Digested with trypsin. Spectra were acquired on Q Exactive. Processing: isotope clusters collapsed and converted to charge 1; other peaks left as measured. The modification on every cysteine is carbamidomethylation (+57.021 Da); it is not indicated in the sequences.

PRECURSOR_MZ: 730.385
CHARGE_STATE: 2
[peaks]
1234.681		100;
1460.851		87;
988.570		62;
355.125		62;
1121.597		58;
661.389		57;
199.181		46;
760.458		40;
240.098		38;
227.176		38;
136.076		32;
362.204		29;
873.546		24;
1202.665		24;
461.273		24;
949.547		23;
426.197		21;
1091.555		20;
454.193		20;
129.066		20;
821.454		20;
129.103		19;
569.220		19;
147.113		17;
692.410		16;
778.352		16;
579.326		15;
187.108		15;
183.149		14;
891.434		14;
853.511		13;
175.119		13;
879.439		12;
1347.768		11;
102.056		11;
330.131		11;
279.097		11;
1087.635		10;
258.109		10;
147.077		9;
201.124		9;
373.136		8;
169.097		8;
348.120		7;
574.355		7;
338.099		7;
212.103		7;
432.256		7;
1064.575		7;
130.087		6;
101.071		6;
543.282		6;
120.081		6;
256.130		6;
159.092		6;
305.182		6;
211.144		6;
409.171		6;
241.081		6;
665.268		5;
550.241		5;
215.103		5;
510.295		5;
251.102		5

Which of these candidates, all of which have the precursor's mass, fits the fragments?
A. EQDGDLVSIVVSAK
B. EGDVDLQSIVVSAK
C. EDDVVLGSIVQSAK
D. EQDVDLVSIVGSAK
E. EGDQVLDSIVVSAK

It is D, EQDVDLVSIVGSAK. How many b and y ions does each candidate match? 6 for A, 2 for B, 2 for C, 13 for D and 2 for E.

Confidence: 0.99
Fragment matches: y1 = 147.113, y3 = 305.182, y4 = 362.204, y5 = 461.273, y6 = 574.355, y7 = 661.389, y8 = 760.458, y9 = 873.546, y10 = 988.570, y11 = 1087.635, y12 = 1202.665, b2 = 258.109, b3 = 373.136, y1-H2O = 129.103, y1-NH3 = 130.087, y2-NH3 = 201.124, b2-H2O = 240.098, b2-NH3 = 241.081, b3-H2O = 355.125, b4-H2O = 454.193, b5-H2O = 569.220, a1 = 102.056, internal DVD = 330.131, imm(Q) = 101.071